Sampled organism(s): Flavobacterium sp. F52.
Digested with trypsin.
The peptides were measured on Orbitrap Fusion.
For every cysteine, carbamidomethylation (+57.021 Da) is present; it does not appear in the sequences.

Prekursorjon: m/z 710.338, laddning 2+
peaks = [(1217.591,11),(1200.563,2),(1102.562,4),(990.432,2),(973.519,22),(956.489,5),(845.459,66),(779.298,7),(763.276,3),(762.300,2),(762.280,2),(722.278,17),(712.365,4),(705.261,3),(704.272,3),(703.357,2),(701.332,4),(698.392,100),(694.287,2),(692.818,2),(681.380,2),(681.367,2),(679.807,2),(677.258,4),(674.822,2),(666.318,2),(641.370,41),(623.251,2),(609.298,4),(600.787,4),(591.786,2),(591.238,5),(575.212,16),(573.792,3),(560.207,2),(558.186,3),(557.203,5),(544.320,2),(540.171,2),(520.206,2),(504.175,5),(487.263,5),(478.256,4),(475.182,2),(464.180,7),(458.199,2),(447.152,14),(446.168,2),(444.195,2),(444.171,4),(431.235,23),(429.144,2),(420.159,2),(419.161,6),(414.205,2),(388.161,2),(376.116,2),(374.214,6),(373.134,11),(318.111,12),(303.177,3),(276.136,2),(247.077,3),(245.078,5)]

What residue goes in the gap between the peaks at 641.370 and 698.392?
Gap: 57.022 | Match: glycine (G) | Residue mass: 57.021

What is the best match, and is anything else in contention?
AMDEQFGPLGAQR
Probability correct: 99%

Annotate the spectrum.
245.078 -> int DE | 276.136 -> int QF | 303.177 -> y2 | 318.111 -> b3 | 373.134 -> int DEQ | 374.214 -> y3 | 376.116 -> int MDE | 414.205 -> y4-17 | 419.161 -> a4 | 429.144 -> b4-18 | 431.235 -> y4 | 447.152 -> b4 | 487.263 -> y9^2+ | 504.175 -> int MDEQ | 520.206 -> int DEQF | 544.320 -> y5 | 557.203 -> b5-18 | 558.186 -> b5-17 | 575.212 -> b5 | 600.787 -> y11-17^2+ | 609.298 -> y11^2+ | 641.370 -> y6 | 674.822 -> y12^2+ | 681.367 -> y7-17 | 694.287 -> a6 | 698.392 -> y7 | 701.332 -> prec-18^2+ | 704.272 -> b6-18 | 722.278 -> b6 | 762.280 -> b7-17 | 779.298 -> b7 | 845.459 -> y8 | 956.489 -> y9-17 | 973.519 -> y9 | 1102.562 -> y10 | 1200.563 -> y11-17 | 1217.591 -> y11

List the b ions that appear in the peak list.
b3, b4, b5, b6 and b7.

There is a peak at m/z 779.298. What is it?
m/z 779.298: b7, the first 7 residues (AMDEQFG), charge 1+.

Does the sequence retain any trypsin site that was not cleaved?
Count: 0.

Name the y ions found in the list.
y2, y3, y4, y5, y6, y7, y8, y9, y10, y11 and y12.